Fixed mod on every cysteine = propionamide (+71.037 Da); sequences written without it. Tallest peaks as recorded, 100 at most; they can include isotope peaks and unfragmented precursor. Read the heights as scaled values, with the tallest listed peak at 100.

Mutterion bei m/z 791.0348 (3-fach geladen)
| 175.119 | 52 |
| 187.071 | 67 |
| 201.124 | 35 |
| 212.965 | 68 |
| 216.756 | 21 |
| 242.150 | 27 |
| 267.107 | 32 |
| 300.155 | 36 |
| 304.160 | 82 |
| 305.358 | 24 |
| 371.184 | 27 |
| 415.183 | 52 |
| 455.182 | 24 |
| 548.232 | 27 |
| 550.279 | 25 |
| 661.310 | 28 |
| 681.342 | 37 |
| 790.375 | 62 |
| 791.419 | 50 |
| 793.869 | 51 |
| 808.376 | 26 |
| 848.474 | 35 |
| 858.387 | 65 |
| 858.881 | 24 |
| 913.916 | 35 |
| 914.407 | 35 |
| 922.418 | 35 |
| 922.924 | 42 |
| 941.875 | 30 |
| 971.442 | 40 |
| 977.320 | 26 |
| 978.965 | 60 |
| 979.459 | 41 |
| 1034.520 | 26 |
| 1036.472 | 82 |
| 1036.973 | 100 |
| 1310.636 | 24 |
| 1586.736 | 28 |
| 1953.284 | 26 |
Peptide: DALDLQELGDSDKYFIEDER
P(correct): 0.99
Mods: none; Elemental formula: C102H155N25O40; Monoisotopic mass: 2370.0863 Da; Precursor error: -1.6 ppm; Matched intensity: 64%; From protein: Neural cell adhesion molecule L1 (L1CAM, A0A3Q1MLS9); Protein positions: 694-713; Protein's organism: Bos taurus; Observed mass: 2370.083 Da
Marked peaks: 175.119 = y1 | 187.071 = b2 | 242.150 = LQ internal | 300.155 = b3 | 304.160 = y2 | 415.183 = b4 | 548.232 = y4 | 550.279 = y8^2 | 661.310 = y5 | 793.869 = y13^2 | 808.376 = y6 | 858.387 = y14^2 | 858.881 = y14^2 13C | 913.916 = y15-17^2 | 922.418 = y15^2 | 922.924 = y15^2 13C | 971.442 = y7 | 978.965 = y16^2 | 979.459 = y16^2 13C | 1036.472 = y17^2 | 1036.973 = y17^2 13C | 1586.736 = y13

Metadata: Taxon: Bos taurus. Sample conditions: strain: German Holstein; material: kidney cortex and medulla; medium: total mixed ration, 15% crude protein. Proteins were digested with trypsin. Note that the instrument was Q Exactive HF.